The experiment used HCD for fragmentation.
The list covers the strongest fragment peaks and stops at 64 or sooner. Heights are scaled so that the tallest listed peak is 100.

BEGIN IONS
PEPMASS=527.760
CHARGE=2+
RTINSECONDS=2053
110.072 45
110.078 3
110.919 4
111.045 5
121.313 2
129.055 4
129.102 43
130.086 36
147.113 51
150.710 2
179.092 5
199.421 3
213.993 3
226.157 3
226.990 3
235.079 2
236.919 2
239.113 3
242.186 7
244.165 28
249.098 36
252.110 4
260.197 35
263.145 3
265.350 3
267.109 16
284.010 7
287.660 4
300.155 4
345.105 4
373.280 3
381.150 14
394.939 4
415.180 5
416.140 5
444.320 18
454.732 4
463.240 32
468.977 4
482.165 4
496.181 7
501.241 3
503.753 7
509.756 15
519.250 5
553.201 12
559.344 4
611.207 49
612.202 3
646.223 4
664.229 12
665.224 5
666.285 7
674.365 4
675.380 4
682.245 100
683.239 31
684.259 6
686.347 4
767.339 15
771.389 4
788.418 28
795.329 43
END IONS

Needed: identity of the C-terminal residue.
Lysine, written K.

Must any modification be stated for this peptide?
Yes. Modification(s): acetylation on the N-terminus.

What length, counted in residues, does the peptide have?
The peptide is 9 residues long.

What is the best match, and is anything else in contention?
(ac)-SHNDDALLK
Estimated confidence: probable, 90%

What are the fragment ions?
682.25 is b(6); 147.11 is y(1); 611.21 is b(5); 110.07 is H immonium; 129.10 is y(1)-H2O; 795.33 is b(7); 249.10 is b(2)-H2O; 130.09 is y(1)-NH3; 260.20 is y(2); 463.24 is y(8)²⁺; 788.42 is y(7); 444.32 is y(4); 267.11 is b(2); 381.15 is b(3); 664.23 is b(6)-H2O; 242.19 is y(2)-H2O; 496.18 is b(4); 416.14 is int. NDDA; 519.25 is p-NH3²⁺; 415.18 is int. DDAL; 665.22 is b(6)-NH3; 454.73 is y(8)-NH3²⁺; 559.34 is y(5); 674.37 is y(6); 482.17 is int. HNDD; 252.11 is int. HN; 300.16 is int. DAL; 771.39 is y(7)-NH3; 345.11 is int. NDD; 373.28 is y(3); 239.11 is a(2)

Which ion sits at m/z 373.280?
m/z 373.280 represents y(3), namely the last 3 residues (LLK), charge 1+.